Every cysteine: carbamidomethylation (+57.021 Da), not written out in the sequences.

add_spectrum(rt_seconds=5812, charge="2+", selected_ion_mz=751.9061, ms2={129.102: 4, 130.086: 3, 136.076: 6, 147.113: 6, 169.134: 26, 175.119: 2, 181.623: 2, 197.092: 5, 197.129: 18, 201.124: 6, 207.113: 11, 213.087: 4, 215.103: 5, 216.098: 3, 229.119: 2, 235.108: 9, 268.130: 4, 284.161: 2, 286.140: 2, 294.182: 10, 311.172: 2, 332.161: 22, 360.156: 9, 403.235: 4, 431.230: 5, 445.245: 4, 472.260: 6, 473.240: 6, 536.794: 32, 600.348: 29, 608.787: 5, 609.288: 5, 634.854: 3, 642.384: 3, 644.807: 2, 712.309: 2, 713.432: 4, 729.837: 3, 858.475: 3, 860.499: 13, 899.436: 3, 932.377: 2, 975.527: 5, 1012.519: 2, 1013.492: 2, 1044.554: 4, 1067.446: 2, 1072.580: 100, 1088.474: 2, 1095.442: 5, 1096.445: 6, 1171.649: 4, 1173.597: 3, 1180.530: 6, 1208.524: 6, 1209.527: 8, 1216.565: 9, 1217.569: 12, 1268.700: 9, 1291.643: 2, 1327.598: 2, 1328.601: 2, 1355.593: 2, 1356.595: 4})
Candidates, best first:
  SFPVPDFIPSQLR | 99%
Mass error: +3.1 ppm | Bond coverage: 8 of 12 | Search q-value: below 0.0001 | Neutral mass: 1501.798 Da | Order not fixed by the main ion series: S1-F2, P9-L12
Marked peaks:
| m/z | ion |
|---|---|
| 1072.580 | y(9) |
| 536.794 | y(9)++ |
| 600.348 | y(5) |
| 169.134 | internal PV-CO |
| 332.161 | b(3) |
| 197.129 | internal PV |
| 860.499 | y(7) |
| 207.113 | a(2) |
| 294.182 | internal PVP |
| 1268.700 | y(11) |
| 360.156 | internal PDF |
| 235.108 | b(2) |
| 473.240 | internal PDFI |
| 975.527 | y(8) |
| 431.230 | b(4) |
| 713.432 | y(6) |
| 445.245 | internal FIPS |
| 1171.649 | y(10) |
| 213.087 | internal PD |
| 403.235 | a(4) |
| 634.854 | y(11)++ |
| 216.098 | internal SQ |
| 175.119 | y(1) |

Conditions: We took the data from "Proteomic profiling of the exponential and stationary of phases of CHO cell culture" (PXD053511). Origin (species): Cricetulus griseus. Cleaved with trypsin. MS instrument: Orbitrap Eclipse | fragmentation: HCD.